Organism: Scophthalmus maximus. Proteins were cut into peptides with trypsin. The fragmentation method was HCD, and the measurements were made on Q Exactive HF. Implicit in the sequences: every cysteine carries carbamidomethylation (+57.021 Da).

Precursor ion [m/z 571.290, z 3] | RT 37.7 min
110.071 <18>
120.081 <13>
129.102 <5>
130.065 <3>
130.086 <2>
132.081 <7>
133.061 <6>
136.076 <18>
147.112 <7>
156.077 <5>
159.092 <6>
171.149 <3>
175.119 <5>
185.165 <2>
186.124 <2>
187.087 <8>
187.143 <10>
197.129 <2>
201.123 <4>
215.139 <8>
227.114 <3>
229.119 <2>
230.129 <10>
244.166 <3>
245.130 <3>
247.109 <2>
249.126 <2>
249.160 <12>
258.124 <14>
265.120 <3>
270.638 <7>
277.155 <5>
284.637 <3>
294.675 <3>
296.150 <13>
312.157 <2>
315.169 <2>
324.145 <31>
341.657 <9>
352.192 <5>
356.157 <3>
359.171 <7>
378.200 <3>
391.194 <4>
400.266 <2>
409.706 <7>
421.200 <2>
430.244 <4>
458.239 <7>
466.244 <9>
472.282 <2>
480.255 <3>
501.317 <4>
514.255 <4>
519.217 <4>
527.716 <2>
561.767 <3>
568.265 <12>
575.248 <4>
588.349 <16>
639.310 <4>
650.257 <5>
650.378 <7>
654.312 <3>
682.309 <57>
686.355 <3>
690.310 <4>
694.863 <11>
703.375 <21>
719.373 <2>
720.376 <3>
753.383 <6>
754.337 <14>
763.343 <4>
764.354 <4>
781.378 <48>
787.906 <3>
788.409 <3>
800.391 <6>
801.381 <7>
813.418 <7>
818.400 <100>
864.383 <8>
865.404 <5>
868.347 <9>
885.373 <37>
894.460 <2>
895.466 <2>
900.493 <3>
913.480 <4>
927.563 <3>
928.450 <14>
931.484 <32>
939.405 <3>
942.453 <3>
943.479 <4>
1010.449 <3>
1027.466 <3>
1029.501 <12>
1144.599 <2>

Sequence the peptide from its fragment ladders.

Charge 3+ and m/z 571.290 put the neutral mass of the precursor at 1710.848 Da.

y ladder, read from the C-terminal end, beginning with water plus a proton (19.018):
y1 147.112: +128.094 = K
y2 244.166: +97.054 = P
y3 400.266: +156.100 = R
y4 501.317: +101.051 = T
y5 588.349: +87.032 = S
y6 703.375: +115.026 = D
y7 818.400: +115.025 = a mass that would fit D
y8 931.484: +113.084 = L/I
y10 1144.599: +213.115 = a gap consistent with G + R, or N + V
Subtract the last y ion from the whole peptide (MH+): 567.26 = a stretch that the mass alone does not identify

Here is the b series, read from the N-terminus and starting from a proton (1.007):
b2 324.145: +323.138 = a gap consistent with H + W
b3 421.200: +97.055 = P
b4 568.265: +147.065 = F
b5 682.309: +114.044 = N
b6 781.378: +99.069 = V
b7 894.460: +113.082 = L/I

Result: <323.138>PFNVL<115.025>DSTRPK, incomplete where a mass is shown. L stands for leucine or isoleucine, which have the same mass.

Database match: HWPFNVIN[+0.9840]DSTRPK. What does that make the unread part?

323.138: HW, 323.138 by calculation
115.025: N[+0.9840], 115.027 by calculation
Calculated mass 1710.848 Da; observed 1710.848 Da.

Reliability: secure, 99%
Interpreted peaks: imm. H = 110.07; imm. F = 120.08; y1-H2O = 129.10; y1-NH3 = 130.09; y1 = 147.11; imm. W = 159.09; int(IN[+0.9840]-CO) = 201.12; int(IN[+0.9840]) = 229.12; y2 = 244.17; int(PF) = 245.13; b4²⁺ = 284.64; y5²⁺ = 294.68; a2 = 296.15; b2 = 324.15; b5²⁺ = 341.66; y6²⁺ = 352.19; int(PFN) = 359.17; b6²⁺ = 391.19; y3 = 400.27; y7²⁺ = 409.71; b3 = 421.20; int(PFNV) = 458.24; y8²⁺ = 466.24; y4 = 501.32; b4 = 568.27; y5 = 588.35; a5 = 654.31; b5 = 682.31; y6-NH3 = 686.36; y12²⁺ = 694.86; y6 = 703.38; a6 = 753.38; b6-NH3 = 764.35; b6 = 781.38; y13²⁺ = 787.91; y13²⁺ isotope = 788.41; y7-H2O = 800.39; y7-NH3 = 801.38; y7 = 818.40; b7 = 894.46; b7 isotope = 895.47; y8-H2O = 913.48; y8 = 931.48; y10 = 1144.60